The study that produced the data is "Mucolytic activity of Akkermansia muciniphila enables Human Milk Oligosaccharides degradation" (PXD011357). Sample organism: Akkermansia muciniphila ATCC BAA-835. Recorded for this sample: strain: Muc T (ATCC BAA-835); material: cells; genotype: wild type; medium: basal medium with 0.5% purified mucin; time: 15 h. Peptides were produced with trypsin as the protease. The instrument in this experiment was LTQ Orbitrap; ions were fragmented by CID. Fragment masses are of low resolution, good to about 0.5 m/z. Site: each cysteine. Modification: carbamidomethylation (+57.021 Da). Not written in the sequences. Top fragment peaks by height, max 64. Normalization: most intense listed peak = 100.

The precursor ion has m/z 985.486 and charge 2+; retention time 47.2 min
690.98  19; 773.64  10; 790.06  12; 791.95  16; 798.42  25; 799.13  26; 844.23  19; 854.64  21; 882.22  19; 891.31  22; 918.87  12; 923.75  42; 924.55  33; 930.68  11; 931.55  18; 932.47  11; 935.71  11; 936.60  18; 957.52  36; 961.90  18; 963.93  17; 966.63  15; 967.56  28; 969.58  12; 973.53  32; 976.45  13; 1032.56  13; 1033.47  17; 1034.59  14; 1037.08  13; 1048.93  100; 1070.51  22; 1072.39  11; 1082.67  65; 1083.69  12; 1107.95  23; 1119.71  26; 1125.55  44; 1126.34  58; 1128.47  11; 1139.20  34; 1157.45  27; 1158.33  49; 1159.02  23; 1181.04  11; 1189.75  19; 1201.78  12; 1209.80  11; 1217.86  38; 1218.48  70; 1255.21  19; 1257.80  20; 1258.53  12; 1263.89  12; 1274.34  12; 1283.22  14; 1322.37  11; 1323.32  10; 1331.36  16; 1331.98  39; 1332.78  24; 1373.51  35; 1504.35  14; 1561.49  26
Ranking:
#1 GMGYGMDTSLIENIEIVK	0.99
Modifications: none; Elemental formula: C85H140N20O29S2; Explained intensity: 19%; Bond coverage: 9 of 17; Protein match: TonB-dependent receptor (Amuc_0336, B2UMW9); Neutral mass: 1968.957 Da; Residues whose order the peaks leave open: G1-M2, G3-Y4, G5-M6, N13-K18
Peaks accounted for:
844.23 → y7
891.31 → y16^2
957.52 → y8
976.45 → precursor-H2O^2
1070.51 → y9
1126.34 → b11
1157.45 → y10
1255.21 → b12
1258.53 → y11
1373.51 → y12
1561.49 → y14